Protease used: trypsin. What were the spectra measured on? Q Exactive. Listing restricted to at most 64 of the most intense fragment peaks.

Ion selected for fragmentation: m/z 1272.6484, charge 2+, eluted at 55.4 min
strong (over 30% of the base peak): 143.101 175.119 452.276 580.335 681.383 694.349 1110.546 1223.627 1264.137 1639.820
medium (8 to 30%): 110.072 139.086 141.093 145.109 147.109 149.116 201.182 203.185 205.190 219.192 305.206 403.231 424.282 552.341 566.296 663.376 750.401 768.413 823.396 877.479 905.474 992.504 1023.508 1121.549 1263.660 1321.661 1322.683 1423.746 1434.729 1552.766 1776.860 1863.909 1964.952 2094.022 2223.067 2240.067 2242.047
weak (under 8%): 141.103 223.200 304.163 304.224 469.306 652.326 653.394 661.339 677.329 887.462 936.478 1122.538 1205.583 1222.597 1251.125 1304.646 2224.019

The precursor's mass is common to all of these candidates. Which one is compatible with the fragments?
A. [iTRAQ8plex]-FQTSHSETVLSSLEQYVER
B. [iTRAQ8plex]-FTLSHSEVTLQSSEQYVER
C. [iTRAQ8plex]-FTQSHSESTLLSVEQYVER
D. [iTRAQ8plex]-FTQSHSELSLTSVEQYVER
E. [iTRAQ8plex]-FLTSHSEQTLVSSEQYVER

Option A.

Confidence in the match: 99%
Assigned peaks:
H immonium: 110.072
y1+: 175.119
y2+: 304.163
y3+: 403.231
a1+: 424.282
b1+: 452.276
a2+: 552.341
y4+: 566.296
b2+: 580.335
b9-H2O++: 652.326
a3+: 653.394
b9++: 661.339
b3-H2O+: 663.376
y5-NH3+: 677.329
b3+: 681.383
y5+: 694.349
b4-H2O+: 750.401
b4+: 768.413
y6+: 823.396
a5+: 877.479
b5-H2O+: 887.462
b5+: 905.474
y7+: 936.478
b6+: 992.504
y8+: 1023.508
y9+: 1110.546
b7+: 1121.549
b8-NH3+: 1205.583
b8+: 1222.597
y10+: 1223.627
p-H2O++: 1263.660
p-NH3++: 1264.137
b9-NH3+: 1304.646
b9+: 1321.661
y11+: 1322.683
y12+: 1423.746
b10+: 1434.729
y13+: 1552.766
y14+: 1639.820
y15+: 1776.860
y16+: 1863.909
y17+: 1964.952